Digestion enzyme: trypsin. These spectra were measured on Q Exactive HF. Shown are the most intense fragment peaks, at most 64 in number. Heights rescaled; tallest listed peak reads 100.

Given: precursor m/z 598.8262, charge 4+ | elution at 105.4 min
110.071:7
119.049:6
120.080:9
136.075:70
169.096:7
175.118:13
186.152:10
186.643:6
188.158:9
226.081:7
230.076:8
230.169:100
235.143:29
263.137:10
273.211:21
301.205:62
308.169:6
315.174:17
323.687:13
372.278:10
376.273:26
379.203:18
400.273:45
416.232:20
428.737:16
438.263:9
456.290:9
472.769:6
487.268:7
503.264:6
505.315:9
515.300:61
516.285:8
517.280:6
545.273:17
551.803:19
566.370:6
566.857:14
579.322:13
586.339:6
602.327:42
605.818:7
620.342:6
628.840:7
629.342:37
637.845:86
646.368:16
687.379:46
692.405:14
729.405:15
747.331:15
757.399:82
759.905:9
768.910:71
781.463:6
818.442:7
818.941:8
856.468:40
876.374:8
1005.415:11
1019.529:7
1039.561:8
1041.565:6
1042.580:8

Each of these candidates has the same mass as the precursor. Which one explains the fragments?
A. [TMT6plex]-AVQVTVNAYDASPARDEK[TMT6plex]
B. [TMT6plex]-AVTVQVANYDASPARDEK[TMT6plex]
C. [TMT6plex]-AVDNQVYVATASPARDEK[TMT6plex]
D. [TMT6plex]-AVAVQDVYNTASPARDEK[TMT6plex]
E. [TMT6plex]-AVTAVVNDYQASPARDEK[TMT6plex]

C, which is [TMT6plex]-AVDNQVYVATASPARDEK[TMT6plex].

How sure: very high, 99%
Peak identities: 376.273 y1, 505.315 y2, 620.342 y3, 472.769 y6++, 516.285 y7++, 551.803 y8++, 602.327 y9++, 637.845 y10++, 687.379 y11++, 768.910 y12++, 818.442 y13++, 301.205 b1, 400.273 b2, 515.300 b3, 629.342 b4, 757.399 b5, 856.468 b6, 1019.529 b7, 628.840 y10-H2O++, 759.905 y12-H2O++, 273.211 a1, 372.278 a2, 729.405 a5, 169.096 internal PA, 230.076 internal DN, 235.143 internal VY-CO, 263.137 internal VY, 136.075 imm. Y, 230.169 tag ion, 818.941 y13++ isotope